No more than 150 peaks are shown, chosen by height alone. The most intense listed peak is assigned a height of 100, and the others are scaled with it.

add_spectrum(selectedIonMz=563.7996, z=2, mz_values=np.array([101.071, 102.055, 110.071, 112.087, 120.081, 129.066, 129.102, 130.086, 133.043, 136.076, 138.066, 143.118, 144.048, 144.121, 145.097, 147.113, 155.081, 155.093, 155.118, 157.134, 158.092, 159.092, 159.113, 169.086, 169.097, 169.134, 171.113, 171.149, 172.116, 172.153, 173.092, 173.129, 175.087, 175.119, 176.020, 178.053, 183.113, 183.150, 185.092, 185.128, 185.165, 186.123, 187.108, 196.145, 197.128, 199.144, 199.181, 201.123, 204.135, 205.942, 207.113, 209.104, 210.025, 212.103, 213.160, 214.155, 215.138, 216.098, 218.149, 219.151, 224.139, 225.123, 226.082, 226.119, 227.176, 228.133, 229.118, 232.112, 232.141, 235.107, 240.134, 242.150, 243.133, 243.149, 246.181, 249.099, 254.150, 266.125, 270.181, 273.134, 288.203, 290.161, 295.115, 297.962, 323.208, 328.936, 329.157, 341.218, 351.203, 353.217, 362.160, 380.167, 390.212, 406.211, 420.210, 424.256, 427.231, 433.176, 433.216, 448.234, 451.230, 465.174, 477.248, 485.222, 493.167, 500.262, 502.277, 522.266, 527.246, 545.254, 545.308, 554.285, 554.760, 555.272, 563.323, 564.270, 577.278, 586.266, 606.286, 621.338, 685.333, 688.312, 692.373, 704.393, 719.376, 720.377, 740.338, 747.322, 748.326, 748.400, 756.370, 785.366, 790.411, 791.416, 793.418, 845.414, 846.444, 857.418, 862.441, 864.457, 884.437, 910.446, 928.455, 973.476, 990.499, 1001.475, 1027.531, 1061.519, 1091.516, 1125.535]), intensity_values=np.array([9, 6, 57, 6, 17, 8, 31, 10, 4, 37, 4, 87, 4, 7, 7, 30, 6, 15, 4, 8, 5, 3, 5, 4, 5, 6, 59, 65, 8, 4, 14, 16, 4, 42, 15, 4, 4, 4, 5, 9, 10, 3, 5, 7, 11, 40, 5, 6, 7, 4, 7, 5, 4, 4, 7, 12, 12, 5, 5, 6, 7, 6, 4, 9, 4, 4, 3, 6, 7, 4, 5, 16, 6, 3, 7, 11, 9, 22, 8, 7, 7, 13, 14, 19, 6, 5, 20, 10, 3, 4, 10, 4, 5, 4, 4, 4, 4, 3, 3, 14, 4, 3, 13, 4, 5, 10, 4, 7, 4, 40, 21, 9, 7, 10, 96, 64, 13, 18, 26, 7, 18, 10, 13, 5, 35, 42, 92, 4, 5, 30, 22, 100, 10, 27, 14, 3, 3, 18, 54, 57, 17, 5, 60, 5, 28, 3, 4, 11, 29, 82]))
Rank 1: VVATAVTYM[+15.9949]R (99%)
PTMs: oxidation on M9 | Mass error: -0.5 ppm | Explained intensity: 20% | Bond coverage: 8 of 9 | Neutral mass: 1125.585 Da
Fragment assignments: 112.087: Imm-R-NH3, 136.076: Imm-Y, 158.092: y1-NH3, 171.149: a2, 172.153: a2 13C, 175.119: y1, 199.144: b2, 270.181: b3, 353.217: b4-H2O, 420.210: y7-H2O 2+, 424.256: b5-H2O, 485.222: y3, 522.266: y4-CH4SO, 586.266: y4, 621.338: y5-CH4SO, 685.333: y5, 692.373: y6-CH4SO, 756.370: y6, 793.418: y7-CH4SO, 857.418: y7, 864.457: y8-CH4SO, 910.446: y8-H2O, 928.455: y8, 1027.531: y9

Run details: Source organism: Nicotiana benthamiana. Sample conditions: material: leaf nuclear fractions and isolated Cajal bodies; extract: fluorescence-activated sorted nuclei and particles, crosslink reversed; method: label-free, Orbitrap Exploris 480, top20 HCD; pooled peak list. The proteins had been digested by trypsin. The software merged each recognised isotope cluster into one peak at charge 1.